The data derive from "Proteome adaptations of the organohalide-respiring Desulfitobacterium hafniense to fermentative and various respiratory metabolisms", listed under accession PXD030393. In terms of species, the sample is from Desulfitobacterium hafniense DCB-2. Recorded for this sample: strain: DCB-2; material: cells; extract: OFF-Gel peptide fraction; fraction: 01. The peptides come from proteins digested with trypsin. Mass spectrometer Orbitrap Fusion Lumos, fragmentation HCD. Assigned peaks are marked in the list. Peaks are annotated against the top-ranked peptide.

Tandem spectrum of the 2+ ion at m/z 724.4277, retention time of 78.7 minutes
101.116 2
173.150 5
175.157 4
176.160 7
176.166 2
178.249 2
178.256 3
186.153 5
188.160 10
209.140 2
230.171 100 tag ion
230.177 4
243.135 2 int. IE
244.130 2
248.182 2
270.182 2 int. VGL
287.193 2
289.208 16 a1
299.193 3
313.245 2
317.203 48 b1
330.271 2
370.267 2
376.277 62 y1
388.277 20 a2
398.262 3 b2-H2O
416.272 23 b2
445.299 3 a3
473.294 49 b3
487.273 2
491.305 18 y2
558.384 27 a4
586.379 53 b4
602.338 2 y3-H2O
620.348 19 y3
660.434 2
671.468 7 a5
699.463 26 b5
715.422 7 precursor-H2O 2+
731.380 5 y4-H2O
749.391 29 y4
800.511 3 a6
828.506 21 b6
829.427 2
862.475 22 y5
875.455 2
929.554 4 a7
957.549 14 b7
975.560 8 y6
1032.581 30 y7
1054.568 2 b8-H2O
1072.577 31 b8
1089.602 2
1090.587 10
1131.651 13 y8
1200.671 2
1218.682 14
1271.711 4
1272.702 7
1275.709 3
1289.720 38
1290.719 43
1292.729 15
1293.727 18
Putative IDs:
* [TMT6plex]-SVGLIEEN[Deamidated]K[TMT6plex] 0.99
Modified residues: a TMT 6/10/11-plex tag on the N-terminus, deamidation on N8 and a TMT 6/10/11-plex tag on K9
Formula: C58[13C]8H112N12[15N]2O21
Calculated monoisotopic mass: 1446.8336 Da
Precursor error: +5.0 ppm
Explained intensity: 75%
Bonds covered: 8 of 8
Protein's organism: Desulfitobacterium hafniense